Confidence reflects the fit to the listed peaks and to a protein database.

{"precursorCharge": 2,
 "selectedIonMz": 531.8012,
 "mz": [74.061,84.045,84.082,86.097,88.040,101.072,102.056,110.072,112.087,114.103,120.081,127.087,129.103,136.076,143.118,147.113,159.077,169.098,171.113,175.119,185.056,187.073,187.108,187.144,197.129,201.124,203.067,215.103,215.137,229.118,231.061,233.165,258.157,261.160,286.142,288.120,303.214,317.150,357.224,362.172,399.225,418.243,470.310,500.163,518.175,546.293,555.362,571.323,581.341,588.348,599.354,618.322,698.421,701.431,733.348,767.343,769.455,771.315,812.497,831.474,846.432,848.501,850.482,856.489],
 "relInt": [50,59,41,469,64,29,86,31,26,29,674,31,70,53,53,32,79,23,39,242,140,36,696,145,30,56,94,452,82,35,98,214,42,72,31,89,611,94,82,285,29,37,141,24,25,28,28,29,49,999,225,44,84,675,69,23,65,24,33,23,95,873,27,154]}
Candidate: DVFLGLDKR [very high]
Monoisotopic mass: 1061.5869 Da | Mass error: +0.8 ppm | Intensity explained: 72% | Cleavages seen: 6 of 8 | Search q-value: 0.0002 | From protein: Alanine--tRNA ligase (alaS, A0A7H8UDQ4) | Order not fixed by the main ion series: D1-V2, G5-L6
Annotated peaks: 175.12: y1, 303.21: y2, 418.24: y3, 588.35: y5, 701.43: y6, 848.50: y7, 215.10: b2, 362.17: b3, 571.32: y5-NH3, 831.47: y7-NH3, 88.04: a1, 187.11: a2, 143.12: internal LG-CO, 171.11: internal LG, 201.12: internal LD-CO, 229.12: internal LD, 233.17: internal FL-CO, 261.16: internal FL, 286.14: internal GLD, 399.23: internal LGLD, 84.08: K-NH3 immonium, 86.10: L/I immonium, 112.09: R-NH3 immonium, 120.08: F immonium

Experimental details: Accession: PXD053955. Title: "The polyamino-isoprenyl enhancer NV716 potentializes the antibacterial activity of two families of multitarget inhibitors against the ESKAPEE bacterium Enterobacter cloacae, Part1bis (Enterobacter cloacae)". The sample is from Enterobacter cloacae. Experimental condition: strain: ATCC 23355; material: cell lysate; extract: streptavidin enrichment of click-labelled proteins. Enzyme used for proteolysis: trypsin. Note that the instrument was Q Exactive Plus. Where isotope peaks gave a fragment's charge, it was converted to its singly charged m/z.